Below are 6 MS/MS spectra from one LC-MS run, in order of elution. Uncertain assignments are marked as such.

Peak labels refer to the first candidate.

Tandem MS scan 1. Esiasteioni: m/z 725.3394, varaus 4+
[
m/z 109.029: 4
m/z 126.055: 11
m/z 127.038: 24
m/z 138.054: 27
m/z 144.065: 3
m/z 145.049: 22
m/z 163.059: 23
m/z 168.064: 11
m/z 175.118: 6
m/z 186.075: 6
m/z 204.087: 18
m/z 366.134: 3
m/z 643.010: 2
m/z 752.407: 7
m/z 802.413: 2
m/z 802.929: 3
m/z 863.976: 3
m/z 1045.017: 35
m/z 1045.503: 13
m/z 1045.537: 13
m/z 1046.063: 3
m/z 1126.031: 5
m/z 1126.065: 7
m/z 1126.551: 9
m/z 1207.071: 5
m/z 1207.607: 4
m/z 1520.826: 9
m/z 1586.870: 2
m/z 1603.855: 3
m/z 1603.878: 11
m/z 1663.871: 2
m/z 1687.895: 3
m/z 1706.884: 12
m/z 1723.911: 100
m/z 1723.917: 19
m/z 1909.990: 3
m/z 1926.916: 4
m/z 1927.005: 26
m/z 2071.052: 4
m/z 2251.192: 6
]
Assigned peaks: no ion series assigned
Possible identities: none found
Measured neutral mass: 2897.328 Da

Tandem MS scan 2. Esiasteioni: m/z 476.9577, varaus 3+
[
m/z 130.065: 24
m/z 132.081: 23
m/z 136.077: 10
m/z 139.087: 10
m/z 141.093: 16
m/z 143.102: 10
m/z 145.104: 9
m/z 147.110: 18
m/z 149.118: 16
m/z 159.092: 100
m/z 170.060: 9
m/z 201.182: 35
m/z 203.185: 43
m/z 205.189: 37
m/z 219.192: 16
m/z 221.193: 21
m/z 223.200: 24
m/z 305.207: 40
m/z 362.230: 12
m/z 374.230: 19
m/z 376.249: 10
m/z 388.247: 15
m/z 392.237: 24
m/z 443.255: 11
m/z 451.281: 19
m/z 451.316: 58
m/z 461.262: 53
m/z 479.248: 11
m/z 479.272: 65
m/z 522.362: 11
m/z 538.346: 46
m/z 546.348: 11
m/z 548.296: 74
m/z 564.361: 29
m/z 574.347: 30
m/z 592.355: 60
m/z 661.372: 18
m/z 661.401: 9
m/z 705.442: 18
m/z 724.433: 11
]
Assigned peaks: 159.092 -> imm. W, 392.237 -> b1, 451.281 -> a2, 451.316 -> y1, 461.262 -> b2-H2O, 479.272 -> b2, 538.346 -> y2, 564.361 -> a3, 574.347 -> b3-H2O, 592.355 -> b3, 705.442 -> b4, 724.433 -> y3
Possible identities:
#1 [iTRAQ8plex]-SSILWSK[iTRAQ8plex] [90%]
Elemental formula: C52[13C]14H109N15[15N]2O17
Precursor mass error: -5.9 ppm
Protein's organism: Felis catus
Measured neutral mass: 1427.851 Da
Order not fixed by the main ion series: none

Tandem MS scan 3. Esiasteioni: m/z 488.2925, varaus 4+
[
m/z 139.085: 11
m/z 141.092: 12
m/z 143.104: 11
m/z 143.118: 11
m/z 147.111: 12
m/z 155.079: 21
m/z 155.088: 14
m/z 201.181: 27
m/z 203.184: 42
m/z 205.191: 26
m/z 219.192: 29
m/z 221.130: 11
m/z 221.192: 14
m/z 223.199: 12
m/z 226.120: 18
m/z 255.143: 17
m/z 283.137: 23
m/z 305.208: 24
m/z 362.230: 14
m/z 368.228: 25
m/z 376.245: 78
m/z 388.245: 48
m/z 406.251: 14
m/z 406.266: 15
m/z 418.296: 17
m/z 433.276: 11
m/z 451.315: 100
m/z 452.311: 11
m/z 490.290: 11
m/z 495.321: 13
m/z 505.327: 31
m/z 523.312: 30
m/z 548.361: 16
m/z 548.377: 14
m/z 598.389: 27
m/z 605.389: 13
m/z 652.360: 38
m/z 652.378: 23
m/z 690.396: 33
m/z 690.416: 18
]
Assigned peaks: no ion series assigned
Possible identities: unknown
Measured neutral mass: 1949.141 Da

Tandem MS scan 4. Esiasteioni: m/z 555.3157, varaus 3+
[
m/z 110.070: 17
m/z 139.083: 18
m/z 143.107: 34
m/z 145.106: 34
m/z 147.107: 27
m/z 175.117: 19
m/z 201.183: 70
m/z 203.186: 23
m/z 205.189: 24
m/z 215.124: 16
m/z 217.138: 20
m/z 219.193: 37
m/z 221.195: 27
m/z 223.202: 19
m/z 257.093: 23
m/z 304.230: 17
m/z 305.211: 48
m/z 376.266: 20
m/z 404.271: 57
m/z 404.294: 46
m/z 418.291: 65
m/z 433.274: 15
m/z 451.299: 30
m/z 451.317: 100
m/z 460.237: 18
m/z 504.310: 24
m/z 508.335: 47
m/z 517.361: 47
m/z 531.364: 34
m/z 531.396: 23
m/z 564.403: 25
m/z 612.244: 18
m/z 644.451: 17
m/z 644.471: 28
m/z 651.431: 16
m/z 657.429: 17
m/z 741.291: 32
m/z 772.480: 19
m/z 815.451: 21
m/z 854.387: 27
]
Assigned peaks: no ion series assigned
Possible identities: no reliable match
Measured neutral mass: 1662.925 Da

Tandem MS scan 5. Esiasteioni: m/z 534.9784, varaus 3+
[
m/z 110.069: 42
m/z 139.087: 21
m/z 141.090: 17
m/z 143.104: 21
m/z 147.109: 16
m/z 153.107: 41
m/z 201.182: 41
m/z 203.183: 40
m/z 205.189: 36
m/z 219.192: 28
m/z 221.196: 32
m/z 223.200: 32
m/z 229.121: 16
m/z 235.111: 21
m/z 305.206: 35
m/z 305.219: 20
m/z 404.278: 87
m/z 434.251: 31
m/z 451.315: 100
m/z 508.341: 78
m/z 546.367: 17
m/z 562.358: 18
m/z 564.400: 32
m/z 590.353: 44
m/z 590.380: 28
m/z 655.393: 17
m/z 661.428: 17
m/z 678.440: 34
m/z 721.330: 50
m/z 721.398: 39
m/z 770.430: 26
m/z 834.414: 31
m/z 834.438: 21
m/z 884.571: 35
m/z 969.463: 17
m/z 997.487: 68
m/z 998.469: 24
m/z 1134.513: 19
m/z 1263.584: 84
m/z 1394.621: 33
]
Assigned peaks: no ion series assigned
Possible identities: no peptide assigned
Measured neutral mass: 1601.913 Da

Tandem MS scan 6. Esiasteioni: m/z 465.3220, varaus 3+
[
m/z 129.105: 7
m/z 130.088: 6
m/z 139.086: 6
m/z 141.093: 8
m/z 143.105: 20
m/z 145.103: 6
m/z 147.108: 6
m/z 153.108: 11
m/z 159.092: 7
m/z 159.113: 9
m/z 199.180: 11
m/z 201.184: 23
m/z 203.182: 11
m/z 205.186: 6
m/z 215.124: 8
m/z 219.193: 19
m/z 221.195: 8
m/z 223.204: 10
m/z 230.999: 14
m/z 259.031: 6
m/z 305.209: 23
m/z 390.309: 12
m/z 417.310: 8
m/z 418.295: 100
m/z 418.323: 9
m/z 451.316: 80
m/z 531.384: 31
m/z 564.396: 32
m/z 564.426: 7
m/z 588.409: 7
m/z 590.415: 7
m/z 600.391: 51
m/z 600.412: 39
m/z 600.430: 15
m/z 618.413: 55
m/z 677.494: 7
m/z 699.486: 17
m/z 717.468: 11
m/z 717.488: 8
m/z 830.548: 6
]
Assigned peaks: 390.309 -> a1, 418.295 -> b1, 451.316 -> y1, 531.384 -> b2, 564.396 -> y2, 590.415 -> a3, 600.412 -> b3-H2O, 618.413 -> b3, 677.494 -> y3, 717.488 -> b4
Possible identities:
#1 [iTRAQ8plex]-ILSVLLK[iTRAQ8plex] [75%]
#2 [iTRAQ8plex]-LLSVLIK[iTRAQ8plex] [15%]
Mass alone cannot separate the I and L versions.
Measured neutral mass: 1392.944 Da

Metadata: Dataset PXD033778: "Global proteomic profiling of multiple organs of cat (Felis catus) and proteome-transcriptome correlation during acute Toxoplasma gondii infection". The sample was obtained from Felis catus. Recorded for this sample: time: 7 days post-infection. The protease used was trypsin. Instrument of acquisition: TripleTOF 5600.